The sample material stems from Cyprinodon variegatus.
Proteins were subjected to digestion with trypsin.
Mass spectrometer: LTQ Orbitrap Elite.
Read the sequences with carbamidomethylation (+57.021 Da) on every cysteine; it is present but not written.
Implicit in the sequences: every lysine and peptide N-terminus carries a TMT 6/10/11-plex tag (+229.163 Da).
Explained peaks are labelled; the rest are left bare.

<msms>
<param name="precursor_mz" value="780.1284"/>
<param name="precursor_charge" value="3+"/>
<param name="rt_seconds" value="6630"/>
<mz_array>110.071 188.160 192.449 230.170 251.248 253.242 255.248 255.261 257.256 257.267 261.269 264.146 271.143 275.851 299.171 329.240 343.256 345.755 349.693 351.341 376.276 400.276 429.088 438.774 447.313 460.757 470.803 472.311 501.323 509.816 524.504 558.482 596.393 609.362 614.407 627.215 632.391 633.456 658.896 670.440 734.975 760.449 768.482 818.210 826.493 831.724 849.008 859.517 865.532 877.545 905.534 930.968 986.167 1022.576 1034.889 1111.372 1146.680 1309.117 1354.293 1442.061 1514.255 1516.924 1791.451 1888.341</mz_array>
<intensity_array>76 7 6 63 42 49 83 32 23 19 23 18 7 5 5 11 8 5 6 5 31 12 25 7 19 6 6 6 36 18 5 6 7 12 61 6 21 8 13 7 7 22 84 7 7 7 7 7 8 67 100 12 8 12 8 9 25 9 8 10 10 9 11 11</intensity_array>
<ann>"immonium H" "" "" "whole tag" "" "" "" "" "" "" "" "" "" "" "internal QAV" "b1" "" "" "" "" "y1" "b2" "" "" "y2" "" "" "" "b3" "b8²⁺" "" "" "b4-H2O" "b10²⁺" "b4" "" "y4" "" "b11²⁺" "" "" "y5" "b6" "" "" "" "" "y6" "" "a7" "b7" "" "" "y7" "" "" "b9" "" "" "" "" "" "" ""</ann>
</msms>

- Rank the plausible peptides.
  VATLPGHIQAVYVQNAAK
Reliability: secure

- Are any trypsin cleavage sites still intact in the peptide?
  None were missed.

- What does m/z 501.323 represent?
  The peak at m/z 501.323 is the ion b3, which here means the first 3 residues (VAT), charge 1+.

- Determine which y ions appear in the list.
  y1, y2, y4, y5, y6 and y7.